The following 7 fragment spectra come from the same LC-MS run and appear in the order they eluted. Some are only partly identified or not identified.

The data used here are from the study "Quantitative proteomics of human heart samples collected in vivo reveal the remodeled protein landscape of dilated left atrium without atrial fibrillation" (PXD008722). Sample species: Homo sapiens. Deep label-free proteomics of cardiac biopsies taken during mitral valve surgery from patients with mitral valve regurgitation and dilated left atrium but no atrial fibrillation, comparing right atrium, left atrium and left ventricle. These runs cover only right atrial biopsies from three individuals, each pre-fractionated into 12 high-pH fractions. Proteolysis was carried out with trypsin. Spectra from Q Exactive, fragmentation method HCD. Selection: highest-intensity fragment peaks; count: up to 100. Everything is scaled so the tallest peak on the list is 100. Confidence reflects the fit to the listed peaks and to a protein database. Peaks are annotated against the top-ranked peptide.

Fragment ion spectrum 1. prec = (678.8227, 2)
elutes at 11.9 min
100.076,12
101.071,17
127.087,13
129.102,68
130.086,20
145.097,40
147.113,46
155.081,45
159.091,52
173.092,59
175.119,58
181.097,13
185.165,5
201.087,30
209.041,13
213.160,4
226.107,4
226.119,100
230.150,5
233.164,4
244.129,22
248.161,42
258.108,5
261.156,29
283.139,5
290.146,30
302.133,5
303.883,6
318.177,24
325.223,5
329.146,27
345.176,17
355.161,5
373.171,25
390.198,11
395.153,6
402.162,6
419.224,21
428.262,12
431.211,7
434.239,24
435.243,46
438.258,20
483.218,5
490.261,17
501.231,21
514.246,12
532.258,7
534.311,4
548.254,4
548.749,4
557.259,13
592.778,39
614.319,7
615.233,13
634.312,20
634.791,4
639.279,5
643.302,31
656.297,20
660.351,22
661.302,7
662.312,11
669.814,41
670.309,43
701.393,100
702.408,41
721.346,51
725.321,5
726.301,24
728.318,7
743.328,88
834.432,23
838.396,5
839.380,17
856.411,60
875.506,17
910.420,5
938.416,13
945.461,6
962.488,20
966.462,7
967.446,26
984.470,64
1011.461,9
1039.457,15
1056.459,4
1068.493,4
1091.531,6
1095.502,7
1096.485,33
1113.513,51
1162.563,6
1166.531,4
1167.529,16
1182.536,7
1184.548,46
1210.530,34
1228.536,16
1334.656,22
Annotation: no ion series assigned
Best match: unassigned

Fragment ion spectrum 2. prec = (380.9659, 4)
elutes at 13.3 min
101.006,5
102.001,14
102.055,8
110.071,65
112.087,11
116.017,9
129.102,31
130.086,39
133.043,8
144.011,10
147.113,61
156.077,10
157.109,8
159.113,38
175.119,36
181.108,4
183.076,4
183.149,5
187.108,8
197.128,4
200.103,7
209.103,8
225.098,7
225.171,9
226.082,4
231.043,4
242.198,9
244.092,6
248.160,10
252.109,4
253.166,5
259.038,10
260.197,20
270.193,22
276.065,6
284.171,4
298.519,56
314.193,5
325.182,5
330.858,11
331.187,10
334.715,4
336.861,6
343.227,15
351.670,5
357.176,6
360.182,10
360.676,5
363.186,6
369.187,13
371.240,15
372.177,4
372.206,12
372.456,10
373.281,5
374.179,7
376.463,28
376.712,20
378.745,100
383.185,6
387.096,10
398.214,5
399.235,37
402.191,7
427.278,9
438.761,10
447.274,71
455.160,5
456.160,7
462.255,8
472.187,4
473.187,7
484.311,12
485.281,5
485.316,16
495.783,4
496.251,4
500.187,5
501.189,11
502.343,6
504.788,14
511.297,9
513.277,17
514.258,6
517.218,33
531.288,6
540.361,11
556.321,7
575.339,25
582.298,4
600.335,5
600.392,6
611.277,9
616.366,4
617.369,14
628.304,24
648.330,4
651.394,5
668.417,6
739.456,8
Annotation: 102.055 immonium E; 110.071 immonium H; 112.087 immonium R-NH3; 157.109 y1-H2O; 175.119 y1; 181.108 internal HA-CO; 200.103 internal AQ; 209.103 internal HA; 226.082 internal EN-H2O; 242.198 a2; 244.092 internal EN; 253.166 b2-NH3; 270.193 b2; 298.519 y7³⁺; 314.193 y2-NH3; 334.715 y5-NH3²⁺; 336.861 y8³⁺; 343.227 y5²⁺; 357.176 internal LEN; 371.240 a3; 374.179 b6-H2O²⁺; 376.463 parent-H2O⁴⁺; 376.712 parent-NH3⁴⁺; 378.745 y6²⁺; 383.185 b6²⁺; 399.235 b3; 427.278 y3-NH3; 438.761 y7-NH3²⁺; 447.274 y7²⁺; 485.281 a4; 496.251 b4-NH3; 504.788 y8²⁺; 513.277 b4; 540.361 y4-NH3; 611.277 b5-NH3; 628.304 b5; 668.417 y5-NH3; 739.456 y6-NH3
Best match: RLENN(deam)HAQLLRR
Probability correct: 98%
Other candidates: none
Modifications: deamidation on N5
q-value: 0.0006
Order not fixed by the main ion series: R1-L2, Q8-R11

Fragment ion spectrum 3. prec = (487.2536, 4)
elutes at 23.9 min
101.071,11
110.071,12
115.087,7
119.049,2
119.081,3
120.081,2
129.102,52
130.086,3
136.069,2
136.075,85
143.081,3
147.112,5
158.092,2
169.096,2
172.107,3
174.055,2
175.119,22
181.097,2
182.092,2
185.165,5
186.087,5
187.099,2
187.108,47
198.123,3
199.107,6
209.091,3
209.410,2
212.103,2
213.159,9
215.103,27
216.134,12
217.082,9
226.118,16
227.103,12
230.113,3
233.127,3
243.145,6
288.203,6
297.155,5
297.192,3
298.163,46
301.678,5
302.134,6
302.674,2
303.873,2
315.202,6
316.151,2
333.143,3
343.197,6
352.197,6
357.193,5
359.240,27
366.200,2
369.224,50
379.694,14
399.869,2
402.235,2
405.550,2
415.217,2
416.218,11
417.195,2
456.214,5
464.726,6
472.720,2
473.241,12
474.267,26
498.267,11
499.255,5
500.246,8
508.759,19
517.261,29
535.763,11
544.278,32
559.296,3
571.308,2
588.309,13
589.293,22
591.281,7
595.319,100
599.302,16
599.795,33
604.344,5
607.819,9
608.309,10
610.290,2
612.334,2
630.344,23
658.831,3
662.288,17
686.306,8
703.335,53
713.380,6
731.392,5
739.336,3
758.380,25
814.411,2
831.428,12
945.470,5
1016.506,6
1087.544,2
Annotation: 101.071 immonium Q; 158.092 y1-NH3; 175.119 y1; 198.123 b2-H2O; 199.107 b2-NH3; 216.134 b2; 288.203 y2; 297.192 b3-H2O; 302.134 internal VSD; 315.202 b3; 316.151 internal SDL; 343.197 internal LTQ; 357.193 b7-H2O²⁺; 359.240 y3; 366.200 b7²⁺; 402.235 b4; 415.217 internal VSDL; 416.218 y7²⁺; 417.195 internal SDLT; 464.726 y8-NH3²⁺; 473.241 y8²⁺; 474.267 y4; 499.255 b5-H2O; 500.246 y9-NH3²⁺; 508.759 y9²⁺; 517.261 b5; 535.763 y10-NH3²⁺; 544.278 y10²⁺; 589.293 y5; 599.302 y11-H2O²⁺; 599.795 y11-NH3²⁺; 608.309 y11²⁺; 612.334 b6-H2O; 630.344 b6; 658.831 y12²⁺; 686.306 y6-NH3; 703.335 y6; 713.380 b7-H2O; 731.392 b7; 814.411 y7-NH3; 831.428 y7; 945.470 y8; 1016.506 y9; 1087.544 y10
Best match: SKVSDLTQAANKNN(deam)DALR
Probability correct: 55%
Other candidates: SKVSDLTQAANKN(deam)NDALR, probability 40%

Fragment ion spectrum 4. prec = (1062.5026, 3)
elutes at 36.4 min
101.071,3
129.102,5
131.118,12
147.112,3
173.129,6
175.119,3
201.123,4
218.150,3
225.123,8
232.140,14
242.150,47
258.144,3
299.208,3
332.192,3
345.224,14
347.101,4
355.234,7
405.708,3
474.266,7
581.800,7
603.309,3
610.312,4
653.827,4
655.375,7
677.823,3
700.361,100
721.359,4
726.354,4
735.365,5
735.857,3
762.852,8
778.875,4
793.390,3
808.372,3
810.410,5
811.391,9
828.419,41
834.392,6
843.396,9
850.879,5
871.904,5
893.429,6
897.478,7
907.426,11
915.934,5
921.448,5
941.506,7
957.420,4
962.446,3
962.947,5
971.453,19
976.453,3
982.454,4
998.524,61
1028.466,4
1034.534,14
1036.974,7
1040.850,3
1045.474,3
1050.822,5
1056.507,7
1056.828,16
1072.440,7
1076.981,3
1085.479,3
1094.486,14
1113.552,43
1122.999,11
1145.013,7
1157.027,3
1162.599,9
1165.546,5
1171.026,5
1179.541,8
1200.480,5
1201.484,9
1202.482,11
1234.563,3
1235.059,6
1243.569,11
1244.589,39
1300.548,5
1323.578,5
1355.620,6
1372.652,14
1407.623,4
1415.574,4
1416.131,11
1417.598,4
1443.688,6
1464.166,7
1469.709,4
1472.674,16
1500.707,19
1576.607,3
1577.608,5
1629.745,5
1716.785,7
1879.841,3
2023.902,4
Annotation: 101.071 immonium Q; 175.119 y1; 225.123 b2-NH3; 232.140 y2; 242.150 b2; 299.208 internal LGK; 345.224 y3; 355.234 b3; 405.708 y7-H2O²⁺; 474.266 y4; 581.800 b10²⁺; 603.309 y5; 610.312 b11²⁺; 653.827 b12²⁺; 655.375 b6; 677.823 y12-H2O²⁺; 700.361 y6; 726.354 b13-H2O²⁺; 735.365 b13²⁺; 778.875 b14²⁺; 810.410 y7-H2O; 811.391 y7-NH3; 828.419 y7; 834.392 b15-H2O²⁺; 843.396 b15²⁺; 871.904 b16²⁺; 897.478 b8; 907.426 b17²⁺; 941.506 y8; 962.446 b18-H2O²⁺; 962.947 b18-NH3²⁺; 971.453 b18²⁺; 998.524 y9; 1028.466 b19-NH3²⁺; 1034.534 b9; 1036.974 b19²⁺; 1056.828 parent-NH3³⁺; 1085.479 b20-H2O²⁺; 1094.486 b20²⁺; 1113.552 y10; 1122.999 b21²⁺; 1145.013 y21²⁺; 1162.599 b10; 1171.026 b22-NH3²⁺; 1179.541 b22²⁺; 1234.563 b23-H2O²⁺; 1235.059 b23-NH3²⁺; 1243.569 b23²⁺; 1244.589 y11; 1323.578 y24²⁺; 1355.620 y12-NH3; 1372.652 y12; 1407.623 y26-NH3²⁺; 1416.131 y26²⁺; 1443.688 y13; 1464.166 y27-NH3²⁺; 1469.709 b13; 1472.674 y27²⁺; 1500.707 y14; 1629.745 y15; 1716.785 y16; 1879.841 y17; 2023.902 y19
Best match: IQLGKDNQHQGSYSEGAQMN(deam)GIQPEEIGR
Probability correct: 99%
Other candidates: none
Modifications: deamidation on N20
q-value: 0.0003
Order not fixed by the main ion series: I1-Q2, G4-K5, N7-Q8

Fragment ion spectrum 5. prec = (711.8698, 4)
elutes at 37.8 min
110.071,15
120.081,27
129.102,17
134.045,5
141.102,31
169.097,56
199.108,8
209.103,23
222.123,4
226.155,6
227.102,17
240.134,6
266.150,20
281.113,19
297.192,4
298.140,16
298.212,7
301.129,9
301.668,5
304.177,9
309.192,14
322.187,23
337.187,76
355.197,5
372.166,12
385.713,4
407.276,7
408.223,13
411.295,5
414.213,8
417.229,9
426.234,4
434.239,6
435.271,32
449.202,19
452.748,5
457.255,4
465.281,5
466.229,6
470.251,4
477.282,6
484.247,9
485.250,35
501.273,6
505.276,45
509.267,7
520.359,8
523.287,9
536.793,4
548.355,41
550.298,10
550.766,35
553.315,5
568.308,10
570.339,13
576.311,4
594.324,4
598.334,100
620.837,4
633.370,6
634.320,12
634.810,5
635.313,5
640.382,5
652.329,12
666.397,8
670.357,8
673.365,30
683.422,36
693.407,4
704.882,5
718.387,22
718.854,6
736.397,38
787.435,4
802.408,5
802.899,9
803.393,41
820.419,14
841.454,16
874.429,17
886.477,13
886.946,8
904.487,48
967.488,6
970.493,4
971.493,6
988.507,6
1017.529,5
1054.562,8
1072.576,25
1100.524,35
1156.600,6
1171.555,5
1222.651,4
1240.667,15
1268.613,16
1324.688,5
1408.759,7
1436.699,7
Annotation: 120.081 immonium F; 134.045 y1; 240.134 b5-H2O²⁺; 266.150 internal PAP; 281.113 y2; 297.192 internal AKP; 298.140 internal APE; 337.187 internal PAPA; 355.197 internal PKE; 408.223 b9-H2O²⁺; 417.229 b9²⁺; 426.234 internal EAPK; 434.239 internal PAPAP; 449.202 y4; 452.748 b10²⁺; 466.229 internal PAPEA; 501.273 b11²⁺; 505.276 internal PAPAPA; 523.287 internal PEAPK; 536.793 b12²⁺; 550.298 b6-H2O; 550.766 y10²⁺; 568.308 b6; 576.311 b13-H2O²⁺; 620.837 b14²⁺; 634.810 y12²⁺; 635.313 y12²⁺ M+1; 652.329 internal PEAPKE; 670.357 internal PKEPAF; 704.882 b16²⁺; 718.387 b8-H2O; 718.854 y14²⁺; 736.397 b8; 802.899 y16²⁺; 803.393 y7; 874.429 y8; 886.477 b10-H2O; 886.946 y18²⁺; 904.487 b10; 1054.562 b12-H2O; 1072.576 b12; 1100.524 y10; 1171.555 y11; 1222.651 b14-H2O; 1240.667 b14; 1268.613 y12; 1408.759 b16; 1436.699 y14
Best match: EAAKPAPAPAPAPAPAPAPAPEAPKEPAFD
Probability correct: 99%
Other candidates: none
Modifications: none
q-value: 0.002
Specificity: one end was not made by the enzyme
Order not fixed by the main ion series: E1-A6, P7-A8, P13-A14, P15-A16, P17-A18, P21-E22, P24-E26, P27-A28

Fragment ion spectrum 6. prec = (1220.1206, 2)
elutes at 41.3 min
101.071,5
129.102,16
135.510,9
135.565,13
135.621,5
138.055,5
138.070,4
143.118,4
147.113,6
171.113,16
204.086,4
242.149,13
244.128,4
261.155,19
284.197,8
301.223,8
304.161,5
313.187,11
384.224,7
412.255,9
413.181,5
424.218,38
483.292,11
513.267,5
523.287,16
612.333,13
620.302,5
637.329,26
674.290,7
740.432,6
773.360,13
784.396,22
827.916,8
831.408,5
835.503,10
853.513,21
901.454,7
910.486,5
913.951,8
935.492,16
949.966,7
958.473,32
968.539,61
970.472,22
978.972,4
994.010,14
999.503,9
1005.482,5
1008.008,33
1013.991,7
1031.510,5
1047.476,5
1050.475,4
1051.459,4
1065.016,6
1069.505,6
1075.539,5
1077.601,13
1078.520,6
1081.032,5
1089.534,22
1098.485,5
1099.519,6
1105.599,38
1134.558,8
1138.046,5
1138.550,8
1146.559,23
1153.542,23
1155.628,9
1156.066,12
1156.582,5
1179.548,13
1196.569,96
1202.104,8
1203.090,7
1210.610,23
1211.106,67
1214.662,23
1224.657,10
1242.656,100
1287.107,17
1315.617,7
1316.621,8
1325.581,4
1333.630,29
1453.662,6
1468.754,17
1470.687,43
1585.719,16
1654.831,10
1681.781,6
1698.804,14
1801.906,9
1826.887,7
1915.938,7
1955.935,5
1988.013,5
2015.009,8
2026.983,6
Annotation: 101.071 immonium Q; 129.102 y1-H2O; 143.118 a2; 147.113 y1; 171.113 b2; 242.149 internal LQ; 244.128 y2-NH3; 261.155 y2; 284.197 b3; 313.187 internal ALQ; 384.224 internal ALQA; 412.255 b4; 413.181 internal PEW; 424.218 y3; 483.292 b5; 523.287 y4; 612.333 b6; 620.302 y5-NH3; 637.329 y5; 674.290 internal PEWFN; 740.432 b7; 773.360 internal PEWFNV; 784.396 y6; 827.916 b14²⁺; 835.503 b8-H2O; 853.513 b8; 901.454 b15²⁺; 913.951 y14²⁺; 949.966 b16-NH3²⁺; 958.473 b16²⁺; 968.539 b9; 970.472 y7; 999.503 b17-NH3²⁺; 1005.482 y16-NH3²⁺; 1008.008 b17²⁺; 1013.991 y16²⁺; 1069.505 y17-NH3²⁺; 1077.601 a10; 1081.032 b18-NH3²⁺; 1089.534 b18²⁺; 1099.519 y8; 1105.599 b10; 1134.558 y18²⁺; 1138.046 b19-NH3²⁺; 1138.550 b19-NH3²⁺ M+1; 1146.559 b19²⁺; 1179.548 y9-NH3; 1196.569 y9; 1210.610 parent-H2O²⁺; 1211.106 parent-NH3²⁺; 1214.662 a11; 1224.657 b11-H2O; 1242.656 b11; 1315.617 y10-H2O; 1316.621 y10-H2O M+1; 1333.630 y10; 1453.662 y11-NH3; 1468.754 b13; 1470.687 y11; 1585.719 y12; 1654.831 b14; 1681.781 y13-NH3; 1698.804 y13; 1801.906 b15; 1826.887 y14; 1915.938 b16; 1955.935 y15; 2015.009 b17; 2026.983 y16
Best match: VALQAEKLDHHPEWFNVYNK with an M+1 precursor
Probability correct: 99%
Other candidates: none
Modifications: none
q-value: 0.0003
Order not fixed by the main ion series: V1-A2

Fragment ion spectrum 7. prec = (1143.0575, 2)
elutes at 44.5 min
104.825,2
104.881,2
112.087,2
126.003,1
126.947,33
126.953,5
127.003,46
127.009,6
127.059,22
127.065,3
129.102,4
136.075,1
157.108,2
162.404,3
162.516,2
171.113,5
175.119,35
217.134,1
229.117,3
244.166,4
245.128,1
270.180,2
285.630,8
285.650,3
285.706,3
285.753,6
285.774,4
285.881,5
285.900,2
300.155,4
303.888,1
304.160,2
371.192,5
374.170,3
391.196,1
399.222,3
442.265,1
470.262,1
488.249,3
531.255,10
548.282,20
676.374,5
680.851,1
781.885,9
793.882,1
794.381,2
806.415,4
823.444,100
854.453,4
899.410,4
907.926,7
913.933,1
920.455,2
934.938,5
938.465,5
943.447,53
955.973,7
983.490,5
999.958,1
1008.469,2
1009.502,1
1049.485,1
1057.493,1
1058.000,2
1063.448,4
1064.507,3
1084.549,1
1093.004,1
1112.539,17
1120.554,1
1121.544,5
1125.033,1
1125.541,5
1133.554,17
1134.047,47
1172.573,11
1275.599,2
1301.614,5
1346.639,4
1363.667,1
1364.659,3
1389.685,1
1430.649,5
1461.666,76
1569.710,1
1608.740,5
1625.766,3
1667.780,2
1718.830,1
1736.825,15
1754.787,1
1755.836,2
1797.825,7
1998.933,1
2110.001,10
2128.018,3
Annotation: 112.087 immonium R-NH3; 136.075 immonium Y; 157.108 y1-H2O; 171.113 b2; 175.119 y1; 217.134 internal PF-CO; 229.117 internal VE; 245.128 internal PF; 270.180 b3; 300.155 internal AVE; 304.160 y2; 371.192 internal AVEA; 374.170 internal PFE; 391.196 internal DFK; 399.222 b4; 442.265 a5; 470.262 b5; 488.249 internal DFKP; 531.255 y4-NH3; 548.282 y4; 676.374 y5; 793.882 y12²⁺; 794.381 y12²⁺ M+1; 806.415 y6-NH3; 823.444 y6; 854.453 b8; 899.410 y14-NH3²⁺; 907.926 y14²⁺; 920.455 y7-H2O; 934.938 y15-NH3²⁺; 938.465 y7; 943.447 y15²⁺; 983.490 b9; 1009.502 y8; 1057.493 y17²⁺; 1058.000 y17²⁺ M+1; 1084.549 a10; 1112.539 b10; 1133.554 parent-H2O²⁺; 1134.047 parent-NH3²⁺; 1172.573 y9; 1275.599 b11; 1301.614 y10; 1346.639 b12; 1430.649 y11; 1461.666 b13; 1608.740 b14; 1718.830 b15-H2O; 1736.825 b15; 1797.825 y14-NH3; 2110.001 b18
Best match: VAVEAPMREEYADFKPFER with an M+1 precursor
Probability correct: 99%
Other candidates: none
Modifications: none
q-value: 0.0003
Order not fixed by the main ion series: V1-A2, P6-M7, P16-F17